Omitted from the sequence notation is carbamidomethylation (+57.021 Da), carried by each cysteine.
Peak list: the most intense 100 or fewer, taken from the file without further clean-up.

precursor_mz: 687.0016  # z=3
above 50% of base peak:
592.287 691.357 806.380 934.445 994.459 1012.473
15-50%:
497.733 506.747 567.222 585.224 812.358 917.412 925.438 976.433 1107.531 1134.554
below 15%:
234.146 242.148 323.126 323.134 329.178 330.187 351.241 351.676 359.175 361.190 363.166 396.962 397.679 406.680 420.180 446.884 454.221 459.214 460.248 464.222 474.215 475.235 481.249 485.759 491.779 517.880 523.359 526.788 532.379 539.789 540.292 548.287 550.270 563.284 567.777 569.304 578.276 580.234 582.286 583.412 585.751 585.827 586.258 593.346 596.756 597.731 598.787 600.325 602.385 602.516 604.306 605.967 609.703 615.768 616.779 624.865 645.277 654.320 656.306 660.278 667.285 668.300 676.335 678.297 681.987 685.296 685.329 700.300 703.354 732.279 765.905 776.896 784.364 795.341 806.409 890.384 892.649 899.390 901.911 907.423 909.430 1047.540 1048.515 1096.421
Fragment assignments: 234.146: y2, 592.287: y5, 691.357: y6, 806.380: y7, 934.445: y8, 1047.540: y9, 1134.554: y10, 567.777: y10^2+, 585.224: b5, 812.358: b7, 925.438: b8, 1012.473: b9, 474.215: y4-17, 917.412: y8-17, 459.214: y8-17^2+, 323.134: b3-18, 420.180: b4-18, 567.222: b5-18, 667.285: b6-17, 795.341: b7-17, 907.423: b8-18, 994.459: b9-18, 1107.531: b10-18, 784.364: a7, 242.148: internal QL, 329.178: internal QLS
Assignment: EPNPM[Oxidation]VQLSIQDVTQESK (confidence 0.99)
Mods: oxidation on M5; Chemical formula: C86H143N23O33S; Bonds covered: 9 of 17; Protein's organism: Bos taurus; Neutral mass: 2057.983 Da; Order not shown by the fragments: E1-M5, V6-Q7, T14-E16, S17-K18

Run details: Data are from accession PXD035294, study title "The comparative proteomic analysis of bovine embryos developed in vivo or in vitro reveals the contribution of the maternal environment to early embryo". Organism: Bos taurus. The proteins had been digested by trypsin. Which instrument? timsTOF.